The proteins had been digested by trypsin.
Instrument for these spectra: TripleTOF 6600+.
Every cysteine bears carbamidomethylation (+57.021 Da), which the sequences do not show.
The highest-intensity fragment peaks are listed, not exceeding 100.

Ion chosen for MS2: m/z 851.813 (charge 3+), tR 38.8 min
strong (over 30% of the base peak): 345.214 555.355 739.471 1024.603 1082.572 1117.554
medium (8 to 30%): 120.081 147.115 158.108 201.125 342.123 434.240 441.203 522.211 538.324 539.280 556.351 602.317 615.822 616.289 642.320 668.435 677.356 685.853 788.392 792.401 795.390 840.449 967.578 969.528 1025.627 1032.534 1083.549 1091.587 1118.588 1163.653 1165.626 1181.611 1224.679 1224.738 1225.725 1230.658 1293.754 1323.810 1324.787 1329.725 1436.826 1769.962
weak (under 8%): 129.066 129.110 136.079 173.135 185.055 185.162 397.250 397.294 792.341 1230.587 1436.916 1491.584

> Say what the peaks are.
147.115 = y1, 345.214 = y3, 555.355 = y5, 668.435 = y6, 739.471 = y7, 967.578 = y9, 1024.603 = y10, 1224.738 = y12, 1323.810 = y13, 677.356 = b6, 792.401 = b7, 1117.554 = b10, 1230.658 = b11, 615.822 = b11^2, 1329.725 = b12, 538.324 = y5-NH3, 1224.679 = y23-H2O^2, 201.125 = TV internal, 120.081 = imm F

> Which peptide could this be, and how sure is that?
SKNFTVDPEVIVSLGDLAIPLPTK
P(correct): 0.99

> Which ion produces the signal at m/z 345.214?
m/z 345.214: y3, the last 3 residues (PTK), charge 1+.

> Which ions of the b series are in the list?
b6, b7, b10, b11 and b12.

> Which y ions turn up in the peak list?
y1, y3, y5, y6, y7, y9, y10, y12 and y13.